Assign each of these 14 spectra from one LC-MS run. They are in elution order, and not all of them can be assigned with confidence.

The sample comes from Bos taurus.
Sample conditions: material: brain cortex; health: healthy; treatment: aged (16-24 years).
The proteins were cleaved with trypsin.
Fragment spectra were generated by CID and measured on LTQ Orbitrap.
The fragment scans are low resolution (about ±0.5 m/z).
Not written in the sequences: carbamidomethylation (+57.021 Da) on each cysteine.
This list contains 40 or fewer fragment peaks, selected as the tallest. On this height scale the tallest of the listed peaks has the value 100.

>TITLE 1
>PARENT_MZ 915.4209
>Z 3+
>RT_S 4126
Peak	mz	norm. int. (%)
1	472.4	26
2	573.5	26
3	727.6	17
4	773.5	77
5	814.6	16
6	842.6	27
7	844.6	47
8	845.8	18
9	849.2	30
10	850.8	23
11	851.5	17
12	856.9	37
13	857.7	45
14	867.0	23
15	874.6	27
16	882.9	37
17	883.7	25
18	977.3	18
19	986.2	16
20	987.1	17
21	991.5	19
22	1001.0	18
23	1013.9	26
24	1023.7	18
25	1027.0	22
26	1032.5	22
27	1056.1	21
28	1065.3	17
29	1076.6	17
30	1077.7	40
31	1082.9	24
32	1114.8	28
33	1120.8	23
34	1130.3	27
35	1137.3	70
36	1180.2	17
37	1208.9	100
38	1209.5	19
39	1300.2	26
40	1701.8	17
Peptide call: AEGAGTEEEGTPKEN(deam)EAQAAAETPEVK (0.75); or AEGAGTEEEGTPKENEAQ(deam)AAAETPEVK (0.10)
The peaks do not settle the modification site.
Source protein: Brain acid soluble protein 1 (BASP1, P80724); Position in protein: 26-52; Organism: Bos taurus
Peaks accounted for, taking the likeliest candidate: 472.4 = y4 | 573.5 = y5 | 773.5 = y7 | 842.6 = b17-H2O^2+ | 844.6 = y8 | 845.8 = y8 isotope | 851.5 = b17^2+ | 856.9 = y16^2+ | 874.6 = b9 | 1032.5 = b11 | 1065.3 = y20^2+ | 1077.7 = b22-H2O^2+ | 1114.8 = y11 | 1120.8 = y21-H2O^2+ | 1137.3 = b23^2+ | 1180.2 = y22^2+ | 1208.9 = y23^2+ | 1701.8 = b17

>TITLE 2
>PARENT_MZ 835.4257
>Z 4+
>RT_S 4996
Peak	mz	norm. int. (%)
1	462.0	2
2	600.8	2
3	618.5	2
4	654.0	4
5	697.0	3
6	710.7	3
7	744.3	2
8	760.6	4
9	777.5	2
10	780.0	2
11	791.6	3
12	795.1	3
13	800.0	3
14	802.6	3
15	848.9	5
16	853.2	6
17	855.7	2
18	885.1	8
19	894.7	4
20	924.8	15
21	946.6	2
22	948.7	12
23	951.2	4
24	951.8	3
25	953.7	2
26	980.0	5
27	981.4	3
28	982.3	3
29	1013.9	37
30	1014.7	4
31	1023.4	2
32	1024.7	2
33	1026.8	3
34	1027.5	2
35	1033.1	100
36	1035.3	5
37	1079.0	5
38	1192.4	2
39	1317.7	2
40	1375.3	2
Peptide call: NQGPVATEPDKDQGPVGPGPLKDQGPGIQEPSK isolated at M+1 (0.65)
Peaks accounted for: 853.2 = y17^2+ | 924.8 = y27^3+ | 951.2 = y19^2+ | 1013.9 = y30^3+ | 1023.4 = y10-NH3

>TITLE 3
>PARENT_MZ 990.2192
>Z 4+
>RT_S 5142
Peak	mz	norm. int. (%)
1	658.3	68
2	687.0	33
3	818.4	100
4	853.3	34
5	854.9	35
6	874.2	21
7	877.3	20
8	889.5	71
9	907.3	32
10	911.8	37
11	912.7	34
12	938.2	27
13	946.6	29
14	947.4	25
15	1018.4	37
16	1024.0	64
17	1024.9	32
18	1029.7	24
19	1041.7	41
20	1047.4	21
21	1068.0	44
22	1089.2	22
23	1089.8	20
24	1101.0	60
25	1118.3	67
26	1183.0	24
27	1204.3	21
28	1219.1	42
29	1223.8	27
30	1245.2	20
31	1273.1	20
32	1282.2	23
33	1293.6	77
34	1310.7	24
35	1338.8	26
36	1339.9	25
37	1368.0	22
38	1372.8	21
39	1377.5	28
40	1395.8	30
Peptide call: KPSPSQGPSGAGATN(deam)GPTETSPKPPGPTPADAEACPAWER isolated at M+1 (0.80); or KPSPSQGPSGAGATNGPTETSPKPPGPTPADAEACPAWER isolated at M+2 (0.05)
A deamidated peptide is hard to tell from a heavier isotope of the unmodified one.
Source protein: Microtubule associated protein 1A (MAP1A, A0A3Q1M9Z4); Position in protein: 2670-2709; Organism: Bos taurus
Peaks accounted for, taking the likeliest candidate: 658.3 = y5 | 687.0 = y12^2+ | 818.4 = y6 | 854.9 = y24^3+ | 889.5 = y7 | 1018.4 = y8 | 1047.4 = b34^3+ | 1068.0 = y20^2+ | 1101.0 = b35^3+ | 1118.3 = y21^2+ | 1183.0 = y22^2+ | 1204.3 = y10 | 1223.8 = b14 | 1338.8 = b15 | 1339.9 = b15 isotope | 1368.0 = y26^2+ | 1372.8 = y12 | 1377.5 = b30^2+ | 1395.8 = b16

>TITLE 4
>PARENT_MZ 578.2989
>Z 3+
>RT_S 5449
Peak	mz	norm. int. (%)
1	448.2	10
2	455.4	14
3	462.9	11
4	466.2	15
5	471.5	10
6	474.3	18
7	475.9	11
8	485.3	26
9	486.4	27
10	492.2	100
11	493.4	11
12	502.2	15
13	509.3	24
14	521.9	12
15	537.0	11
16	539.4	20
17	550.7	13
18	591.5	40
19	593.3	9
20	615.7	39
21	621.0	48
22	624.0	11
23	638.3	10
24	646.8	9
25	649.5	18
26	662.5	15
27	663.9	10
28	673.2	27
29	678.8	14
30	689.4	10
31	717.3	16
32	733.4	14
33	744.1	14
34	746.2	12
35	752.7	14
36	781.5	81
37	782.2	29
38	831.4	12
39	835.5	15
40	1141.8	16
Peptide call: AVAFHPGGGLYAVGSNSK isolated at M+1 (0.90)
Source protein: WD repeat domain 47 (WDR47, A0AAA9TQT5); Position in protein: 619-636; Organism: Bos taurus
Peaks accounted for: 474.3 = y5-H2O | 492.2 = y5 | 493.4 = y5 isotope | 591.5 = y6 | 621.0 = b13^2+ | 649.5 = b14^2+ | 662.5 = y7 | 746.2 = y15^2+ | 781.5 = y16^2+ | 831.4 = y17^2+ | 1141.8 = b12

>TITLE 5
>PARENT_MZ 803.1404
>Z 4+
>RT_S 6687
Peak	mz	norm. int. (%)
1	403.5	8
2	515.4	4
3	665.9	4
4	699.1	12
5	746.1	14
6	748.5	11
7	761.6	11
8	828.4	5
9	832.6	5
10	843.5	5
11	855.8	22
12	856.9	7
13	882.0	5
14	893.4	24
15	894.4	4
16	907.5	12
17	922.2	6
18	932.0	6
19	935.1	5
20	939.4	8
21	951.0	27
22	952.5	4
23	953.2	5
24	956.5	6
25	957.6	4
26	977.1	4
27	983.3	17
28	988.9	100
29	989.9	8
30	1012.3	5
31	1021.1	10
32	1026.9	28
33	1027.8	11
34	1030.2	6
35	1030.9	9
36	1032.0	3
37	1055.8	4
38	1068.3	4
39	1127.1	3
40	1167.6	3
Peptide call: MNN(deam)GDIDLTSDRYSMVGGNLVINNPDKQK (0.60); or MN(deam)NGDIDLTSDRYSMVGGNLVINNPDKQK (0.15); or MNNGDIDLTSDRYSMVGGNLVINNPDKQK isolated at M+1 (0.10)
A deamidated peptide is hard to tell from a heavier isotope of the unmodified one.
Source protein: Contactin-1 (CNTN1, Q28106); Position in protein: 79-107; Organism: Bos taurus
Peaks accounted for, taking the likeliest candidate: 403.5 = y3 | 515.4 = b5-H2O | 699.1 = y13^2+ | 746.1 = y20^3+ | 748.5 = y14^2+ | 761.6 = b7 | 843.5 = y7 | 855.8 = y23^3+ | 893.4 = y24^3+ | 907.5 = b16^2+ | 939.4 = y17^2+ | 956.5 = y8 | 988.9 = y27^3+ | 1055.8 = y9

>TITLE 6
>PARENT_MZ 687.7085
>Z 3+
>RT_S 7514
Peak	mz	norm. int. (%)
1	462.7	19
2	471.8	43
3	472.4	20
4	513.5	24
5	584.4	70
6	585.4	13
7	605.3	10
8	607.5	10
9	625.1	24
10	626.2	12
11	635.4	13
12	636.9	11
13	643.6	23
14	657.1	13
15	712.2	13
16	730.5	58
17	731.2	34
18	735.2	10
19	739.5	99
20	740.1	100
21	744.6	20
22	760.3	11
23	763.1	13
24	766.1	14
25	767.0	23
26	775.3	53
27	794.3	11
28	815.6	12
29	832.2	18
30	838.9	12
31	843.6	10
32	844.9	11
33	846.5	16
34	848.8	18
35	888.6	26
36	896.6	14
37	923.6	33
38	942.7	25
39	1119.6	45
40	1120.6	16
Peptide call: GIVN(deam)GAAPELPVPTSGPLAGSR (0.85)
Source protein: V-type proton ATPase subunit B, brain isoform (ATP6V1B2, P31408); Position in protein: 8-29; Organism: Bos taurus
Peaks accounted for: 471.8 = y10^2+ | 513.5 = b6 | 584.4 = b7 | 585.4 = b7 isotope | 739.5 = y15^2+ | 744.6 = y8 | 775.3 = y16^2+ | 896.6 = y19^2+ | 923.6 = b10 | 942.7 = y10 | 1119.6 = b12 | 1120.6 = b12 isotope

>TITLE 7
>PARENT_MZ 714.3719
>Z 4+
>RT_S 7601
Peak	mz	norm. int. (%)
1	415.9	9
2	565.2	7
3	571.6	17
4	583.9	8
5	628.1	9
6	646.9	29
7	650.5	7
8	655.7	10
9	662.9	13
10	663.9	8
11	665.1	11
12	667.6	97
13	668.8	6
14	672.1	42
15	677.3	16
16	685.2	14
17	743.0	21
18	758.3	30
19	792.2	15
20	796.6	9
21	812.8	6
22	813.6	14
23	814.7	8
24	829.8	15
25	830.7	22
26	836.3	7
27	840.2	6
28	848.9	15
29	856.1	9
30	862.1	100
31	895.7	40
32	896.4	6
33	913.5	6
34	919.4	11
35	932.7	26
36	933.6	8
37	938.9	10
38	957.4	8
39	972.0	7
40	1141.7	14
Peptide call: VATPVDWKN(deam)GDSVMVLPTIPEEEAKK (0.60); or VATPVDWKNGDSVMVLPTIPEEEAKK isolated at M+1 (0.20)
A deamidated peptide is hard to tell from a heavier isotope of the unmodified one.
Peaks accounted for, taking the likeliest candidate: 415.9 = y7^2+ | 565.2 = b6-H2O | 571.6 = y10^2+ | 628.1 = y11^2+ | 758.3 = y20^3+ | 796.6 = y21^3+ | 829.8 = y22^3+ | 830.7 = y7 | 836.3 = y15^2+ | 862.1 = y23^3+ | 895.7 = y24^3+ | 919.4 = y25^3+ | 1141.7 = y10

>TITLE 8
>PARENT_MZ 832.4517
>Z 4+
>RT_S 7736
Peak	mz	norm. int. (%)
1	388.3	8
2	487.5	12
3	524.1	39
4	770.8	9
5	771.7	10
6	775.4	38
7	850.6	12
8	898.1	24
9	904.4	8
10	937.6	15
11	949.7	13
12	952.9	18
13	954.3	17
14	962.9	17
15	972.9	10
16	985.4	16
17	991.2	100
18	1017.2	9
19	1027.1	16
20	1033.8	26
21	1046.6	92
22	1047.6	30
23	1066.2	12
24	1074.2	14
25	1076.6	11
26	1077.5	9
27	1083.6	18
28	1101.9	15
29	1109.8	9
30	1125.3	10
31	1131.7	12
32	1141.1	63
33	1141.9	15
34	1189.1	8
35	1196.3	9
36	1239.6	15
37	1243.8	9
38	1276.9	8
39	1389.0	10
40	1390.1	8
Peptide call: DIKPQLELIEDEEKLKQ(deam)TEPVEAYVIQK (0.35); or DIKPQLELIEDEEKLKQTEPVEAYVIQK isolated at M+1 (0.35); or DIKPQ(deam)LELIEDEEKLKQTEPVEAYVIQK (0.05)
Peaks accounted for, taking the likeliest candidate: 388.3 = y3 | 487.5 = y4 | 524.1 = y9^2+ | 850.6 = y7 | 937.6 = b8 | 949.7 = y8 | 991.2 = y25^3+ | 1017.2 = y17^2+ or b17-H2O^2+ | 1033.8 = y26^3+ or b9-NH3 | 1046.6 = y9 | 1047.6 = y9 isotope | 1076.6 = b18^2+ | 1141.1 = b19^2+ | 1239.6 = b21^2+ | 1276.9 = y11

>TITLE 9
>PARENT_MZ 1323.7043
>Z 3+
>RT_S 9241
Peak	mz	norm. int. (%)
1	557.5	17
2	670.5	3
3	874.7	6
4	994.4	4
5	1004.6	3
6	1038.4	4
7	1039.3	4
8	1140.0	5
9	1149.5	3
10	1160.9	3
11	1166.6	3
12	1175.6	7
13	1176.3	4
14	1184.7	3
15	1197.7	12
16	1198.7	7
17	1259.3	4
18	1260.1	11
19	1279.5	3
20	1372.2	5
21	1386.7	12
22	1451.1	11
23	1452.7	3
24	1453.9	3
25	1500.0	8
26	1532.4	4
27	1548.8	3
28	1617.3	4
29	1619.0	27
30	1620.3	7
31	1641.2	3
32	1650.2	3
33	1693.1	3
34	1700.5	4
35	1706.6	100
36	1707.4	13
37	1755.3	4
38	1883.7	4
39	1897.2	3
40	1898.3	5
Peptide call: TIQLLPEQDKAIVLETVEAEEPAGPVPETEALPGDLR isolated at M+1 (0.85)
Source protein: Microtubule associated protein 1A (MAP1A, A0A3Q1M9Z4); Position in protein: 1318-1354; Organism: Bos taurus
Peaks accounted for: 557.5 = y5 | 670.5 = y6 | 874.7 = y17^2+ | 1039.3 = y20^2+ | 1197.7 = y11 | 1198.7 = y11 isotope | 1260.1 = b23^2+ or y24^2+ | 1279.5 = b24-H2O^2+ | 1386.7 = b26^2+ | 1451.1 = y14 | 1619.0 = y16 | 1641.2 = b31-H2O^2+ | 1650.2 = b31^2+ | 1700.5 = y32^2+ | 1706.6 = b32^2+ | 1755.3 = b33^2+

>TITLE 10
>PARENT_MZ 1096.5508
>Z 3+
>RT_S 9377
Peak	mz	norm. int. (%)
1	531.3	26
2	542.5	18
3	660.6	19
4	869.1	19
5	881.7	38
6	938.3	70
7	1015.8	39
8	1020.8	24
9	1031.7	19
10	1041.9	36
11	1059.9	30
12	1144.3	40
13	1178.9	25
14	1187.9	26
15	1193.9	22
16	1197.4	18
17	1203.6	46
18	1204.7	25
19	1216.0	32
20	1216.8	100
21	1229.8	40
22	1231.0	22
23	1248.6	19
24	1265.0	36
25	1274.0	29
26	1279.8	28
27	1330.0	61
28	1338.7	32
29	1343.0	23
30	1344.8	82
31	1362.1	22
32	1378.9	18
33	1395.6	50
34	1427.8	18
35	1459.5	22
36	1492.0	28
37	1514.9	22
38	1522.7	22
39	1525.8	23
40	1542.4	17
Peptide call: QLQELEDKQNADISAMQDTINKLENELR isolated at M+1 (0.40); or QLQELEDKQNADISAMQ(deam)DTINKLENELR (0.35); or QLQELEDKQN(deam)ADISAMQDTINKLENELR (0.05)
Peaks accounted for, taking the likeliest candidate: 531.3 = y4 | 660.6 = y5 | 881.7 = y15^2+ | 938.3 = y16^2+ | 1020.8 = b18-H2O^2+ | 1193.9 = b21^2+ | 1216.0 = y21^2+ | 1229.8 = y10 | 1274.0 = y22^2+ | 1344.8 = y11 | 1378.9 = b24^2+ | 1459.5 = y25^2+ | 1525.8 = b13

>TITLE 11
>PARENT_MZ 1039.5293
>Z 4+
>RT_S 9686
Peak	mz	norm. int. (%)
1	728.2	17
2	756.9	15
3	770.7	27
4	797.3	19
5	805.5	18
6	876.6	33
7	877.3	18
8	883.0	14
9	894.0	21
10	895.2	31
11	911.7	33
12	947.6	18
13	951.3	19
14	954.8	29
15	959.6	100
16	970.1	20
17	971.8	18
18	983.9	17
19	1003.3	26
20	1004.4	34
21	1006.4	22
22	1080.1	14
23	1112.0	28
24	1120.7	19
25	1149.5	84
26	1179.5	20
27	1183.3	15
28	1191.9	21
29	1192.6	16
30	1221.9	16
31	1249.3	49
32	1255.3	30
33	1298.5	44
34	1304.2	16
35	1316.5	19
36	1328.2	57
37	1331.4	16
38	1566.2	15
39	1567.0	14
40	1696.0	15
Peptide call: AALPSHVVTM(ox)LDNFPTNLHPMSQLSAAVTALNSESTFAR (0.50); or AALPSHVVTMLDNFPTNLHPM(ox)SQLSAAVTALNSESTFAR (0.30)
The peaks do not settle the modification site.
Peaks accounted for, taking the likeliest candidate: 756.9 = b14^2+ | 797.3 = y7 | 805.5 = b15^2+ | 876.6 = b9 | 911.7 = y8 | 1120.7 = b32^3+ | 1149.5 = b33^3+ | 1255.3 = b36^3+ | 1304.2 = b37^3+ | 1316.5 = b24^2+ | 1566.2 = b30^2+

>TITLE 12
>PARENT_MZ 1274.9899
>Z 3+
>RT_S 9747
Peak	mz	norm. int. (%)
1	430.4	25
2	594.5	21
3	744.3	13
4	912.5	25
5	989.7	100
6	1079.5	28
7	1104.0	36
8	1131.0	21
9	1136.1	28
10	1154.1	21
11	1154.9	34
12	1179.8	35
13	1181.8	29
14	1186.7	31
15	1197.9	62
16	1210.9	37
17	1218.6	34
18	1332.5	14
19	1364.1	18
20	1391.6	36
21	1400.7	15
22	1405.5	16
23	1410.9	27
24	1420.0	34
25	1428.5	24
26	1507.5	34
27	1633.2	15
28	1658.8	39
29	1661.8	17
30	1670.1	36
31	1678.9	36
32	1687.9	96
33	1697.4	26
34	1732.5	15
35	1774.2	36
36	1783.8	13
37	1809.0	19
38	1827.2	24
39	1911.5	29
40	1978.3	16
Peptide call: EALSIIGDINTTTVSTPMPPPVDDSWLQVQSVPTGR isolated at M+1 (0.55)
Peaks accounted for: 430.4 = y4 | 744.3 = y7 | 912.5 = b9 | 989.7 = y18^2+ | 1104.0 = y20^2+ | 1154.1 = y21^2+ | 1197.9 = y22^2+ | 1400.7 = a14 | 1410.9 = b14-H2O | 1428.5 = b14 | 1687.9 = b32-H2O^2+ | 1783.8 = y16

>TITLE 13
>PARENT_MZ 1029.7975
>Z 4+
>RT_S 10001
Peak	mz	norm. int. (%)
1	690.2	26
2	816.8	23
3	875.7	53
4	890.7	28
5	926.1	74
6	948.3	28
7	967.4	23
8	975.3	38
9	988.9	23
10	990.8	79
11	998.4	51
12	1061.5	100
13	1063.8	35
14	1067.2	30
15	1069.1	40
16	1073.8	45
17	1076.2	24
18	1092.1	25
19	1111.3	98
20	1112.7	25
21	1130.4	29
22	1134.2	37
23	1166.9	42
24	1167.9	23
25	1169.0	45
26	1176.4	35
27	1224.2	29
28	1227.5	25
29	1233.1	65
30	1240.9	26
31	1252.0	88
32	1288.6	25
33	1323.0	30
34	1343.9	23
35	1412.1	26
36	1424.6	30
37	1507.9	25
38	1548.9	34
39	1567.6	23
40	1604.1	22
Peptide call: SFQGPVLIGSSHGGVNIEDVAAETPEAIVKEPIDIVEGIK isolated at M+1 (0.40); or SFQGPVLIGSSHGGVN(deam)IEDVAAETPEAIVKEPIDIVEGIK (0.35); or SFQ(deam)GPVLIGSSHGGVNIEDVAAETPEAIVKEPIDIVEGIK (0.15)
A deamidated peptide is hard to tell from a heavier isotope of the unmodified one.
Source protein: Succinate--CoA ligase [ADP-forming] subunit beta, mitochondrial (SUCLA2, Q148D5); Position in protein: 176-215; Organism: Bos taurus
Peaks accounted for, taking the likeliest candidate: 875.7 = y16^2+ | 890.7 = b18^2+ | 926.1 = y17^2+ | 948.3 = b19^2+ | 988.9 = b20-H2O^2+ or b20-NH3^2+ | 990.8 = y18^2+ | 1061.5 = y20^2+ | 1073.8 = b11 | 1092.1 = y32^3+ | 1111.3 = y21^2+ | 1112.7 = y10 | 1169.0 = y22^2+ | 1224.2 = b36^3+ or y23-H2O^2+ | 1233.1 = y23^2+ | 1240.9 = y11 | 1252.0 = y37^3+ | 1424.6 = y27^2+

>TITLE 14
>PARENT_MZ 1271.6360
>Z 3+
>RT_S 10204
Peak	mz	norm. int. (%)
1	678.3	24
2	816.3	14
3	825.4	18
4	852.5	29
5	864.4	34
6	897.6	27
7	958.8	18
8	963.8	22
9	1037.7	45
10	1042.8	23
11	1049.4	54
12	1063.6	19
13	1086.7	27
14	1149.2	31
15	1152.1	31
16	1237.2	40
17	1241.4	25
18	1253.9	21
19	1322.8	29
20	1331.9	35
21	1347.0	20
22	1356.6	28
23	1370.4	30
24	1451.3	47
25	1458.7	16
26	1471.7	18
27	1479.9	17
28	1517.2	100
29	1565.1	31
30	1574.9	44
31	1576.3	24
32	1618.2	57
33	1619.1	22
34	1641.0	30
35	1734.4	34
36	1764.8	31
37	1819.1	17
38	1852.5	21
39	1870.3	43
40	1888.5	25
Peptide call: SNGLGPVLSGNTAYPVISCPPLTPDWGAQDVWSSLR isolated at M+1 (0.55)
Peaks accounted for: 1086.7 = y19^2+ | 1241.4 = y22^2+ | 1322.8 = y23^2+ | 1331.9 = b14 | 1517.2 = y13 | 1618.2 = y14 | 1619.1 = y14 isotope | 1641.0 = b17